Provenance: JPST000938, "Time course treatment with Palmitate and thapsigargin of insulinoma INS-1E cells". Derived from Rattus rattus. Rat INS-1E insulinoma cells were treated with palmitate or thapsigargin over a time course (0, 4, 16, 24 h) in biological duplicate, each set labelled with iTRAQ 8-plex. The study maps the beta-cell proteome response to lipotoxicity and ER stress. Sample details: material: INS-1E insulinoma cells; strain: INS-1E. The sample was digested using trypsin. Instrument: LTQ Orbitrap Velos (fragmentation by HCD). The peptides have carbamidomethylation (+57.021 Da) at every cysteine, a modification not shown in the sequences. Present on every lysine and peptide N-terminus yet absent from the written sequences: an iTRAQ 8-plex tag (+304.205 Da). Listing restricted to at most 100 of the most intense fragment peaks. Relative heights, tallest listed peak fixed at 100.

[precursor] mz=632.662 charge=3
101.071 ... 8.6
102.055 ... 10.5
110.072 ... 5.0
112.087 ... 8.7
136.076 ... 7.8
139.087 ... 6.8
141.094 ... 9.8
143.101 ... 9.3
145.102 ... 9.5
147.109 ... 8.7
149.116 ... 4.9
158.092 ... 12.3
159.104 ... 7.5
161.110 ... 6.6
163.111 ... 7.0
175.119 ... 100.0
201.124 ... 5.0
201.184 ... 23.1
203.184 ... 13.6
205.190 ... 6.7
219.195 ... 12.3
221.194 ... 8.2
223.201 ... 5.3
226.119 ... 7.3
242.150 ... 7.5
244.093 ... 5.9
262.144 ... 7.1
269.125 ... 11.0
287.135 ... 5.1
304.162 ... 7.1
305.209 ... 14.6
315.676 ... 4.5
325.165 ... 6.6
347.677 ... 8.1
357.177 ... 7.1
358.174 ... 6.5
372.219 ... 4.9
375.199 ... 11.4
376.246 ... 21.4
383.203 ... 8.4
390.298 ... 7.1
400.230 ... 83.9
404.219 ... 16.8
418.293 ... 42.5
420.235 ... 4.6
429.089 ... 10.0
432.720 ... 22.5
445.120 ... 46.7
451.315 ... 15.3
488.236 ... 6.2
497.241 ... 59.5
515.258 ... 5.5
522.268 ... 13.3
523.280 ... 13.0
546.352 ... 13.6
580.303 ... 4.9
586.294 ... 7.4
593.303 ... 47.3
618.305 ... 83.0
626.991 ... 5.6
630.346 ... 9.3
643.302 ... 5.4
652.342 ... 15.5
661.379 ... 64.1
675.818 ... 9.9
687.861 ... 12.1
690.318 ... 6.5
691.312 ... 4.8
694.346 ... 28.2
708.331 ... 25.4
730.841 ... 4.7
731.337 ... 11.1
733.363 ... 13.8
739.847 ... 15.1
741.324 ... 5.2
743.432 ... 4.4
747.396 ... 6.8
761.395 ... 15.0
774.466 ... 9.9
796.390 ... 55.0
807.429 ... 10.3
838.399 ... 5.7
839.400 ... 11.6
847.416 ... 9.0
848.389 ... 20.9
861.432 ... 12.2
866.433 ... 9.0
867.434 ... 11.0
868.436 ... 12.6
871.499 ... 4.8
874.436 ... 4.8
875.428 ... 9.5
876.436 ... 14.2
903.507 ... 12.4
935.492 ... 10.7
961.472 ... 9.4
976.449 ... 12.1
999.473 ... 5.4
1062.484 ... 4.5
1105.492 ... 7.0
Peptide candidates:
- LQDLEERDAFAER 99%
Calculated monoisotopic mass: 1894.9692 Da
Share of listed intensity explained: 50%
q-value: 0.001
Protein match: Pre-mRNA-splicing factor ATP-dependent RNA helicase DHX16 (Dhx16, A0A9K3Y7B8)
Peak assignments: y1 = 175.119, y10^2 = 618.305, b3 = 661.379, y8^2 = 497.241, y5 = 593.303, b1 = 418.293, y6 = 708.331, y7^2 = 432.720, b8^2 = 652.342, y12^2 = 739.847, b10^2 = 761.395, tag ion = 305.209, b2 = 546.352, y4 = 522.268, b5 = 903.507, y1-NH3 = 158.092, b12^2 = 861.432, y8-NH3 = 976.449, b9^2 = 687.861, y3 = 375.199, y12-NH3^2 = 731.337, imm(E) = 102.055, y11^2 = 675.818, b4 = 774.466, imm(R-NH3) = 112.087, imm(Q) = 101.071, int(QDL) = 357.177, a1 = 390.298, y2 = 304.162, y9-NH3 = 1105.492, y6-H2O = 690.318, y3-NH3 = 358.174, y8-H2O^2 = 488.236, int(QD) = 244.093, parent-NH3^3 = 626.991, y2-NH3 = 287.135, y6-H2O iso1 = 691.312, y12-H2O^2 = 730.841